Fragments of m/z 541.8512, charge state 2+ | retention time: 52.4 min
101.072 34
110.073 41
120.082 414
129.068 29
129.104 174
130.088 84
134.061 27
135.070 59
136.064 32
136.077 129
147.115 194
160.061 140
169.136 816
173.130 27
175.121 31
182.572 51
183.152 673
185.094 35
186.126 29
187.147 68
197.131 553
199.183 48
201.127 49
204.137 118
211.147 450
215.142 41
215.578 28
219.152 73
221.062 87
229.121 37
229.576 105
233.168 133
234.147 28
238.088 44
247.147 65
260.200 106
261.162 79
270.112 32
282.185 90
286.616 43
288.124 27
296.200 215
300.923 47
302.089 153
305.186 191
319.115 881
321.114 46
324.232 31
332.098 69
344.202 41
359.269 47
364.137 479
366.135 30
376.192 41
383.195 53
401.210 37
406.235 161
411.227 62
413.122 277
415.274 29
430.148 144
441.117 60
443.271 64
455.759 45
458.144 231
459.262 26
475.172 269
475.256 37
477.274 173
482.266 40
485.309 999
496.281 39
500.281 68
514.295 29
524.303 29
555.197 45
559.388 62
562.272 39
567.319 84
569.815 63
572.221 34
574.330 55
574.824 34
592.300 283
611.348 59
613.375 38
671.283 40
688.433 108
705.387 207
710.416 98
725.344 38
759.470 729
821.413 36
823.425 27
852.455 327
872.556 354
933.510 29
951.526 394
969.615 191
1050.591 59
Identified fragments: 147.12 [y1 +K]; 260.20 [y2 +I]; 359.27 [y3 +V]; 559.39 [y5 +SL]; 688.43 [y6 +E]; 759.47 [y7 +A]; 872.56 [y8 +I]; 969.62 [y9 +P]; 485.31 [y9(2+)]; 211.15 [b2 +IP]; 324.23 [b3 +I]; 611.35 [b6 +AES]; 129.10 [y1-H2O]; 130.09 [y1-NH3]; 183.15 [a2]; 270.11 [int(AES-H2O)]; 282.19 [int(PIA)]; 288.12 [int(AES)]; 401.21 [int(IAES)]; 411.23 [int(PIAE)]
Hits:
#1 IPIAESLVIK, almost certain, 99%
Elemental formula: C51H91N11O14; Monoisotopic mass: 1081.6747 Da; Precursor error: +12.1 ppm; Share of listed intensity explained: 32%; Backbone bonds with an ion: 9 of 9; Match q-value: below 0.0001; Observed mass: 1081.688 Da; Residues whose order the peaks leave open: none

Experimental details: The sample: material: bacterial cells; medium: meat simulation medium; time: exponential growth phase. Cleaved with trypsin. Instrument and fragmentation method: Q Exactive HF-X, HCD.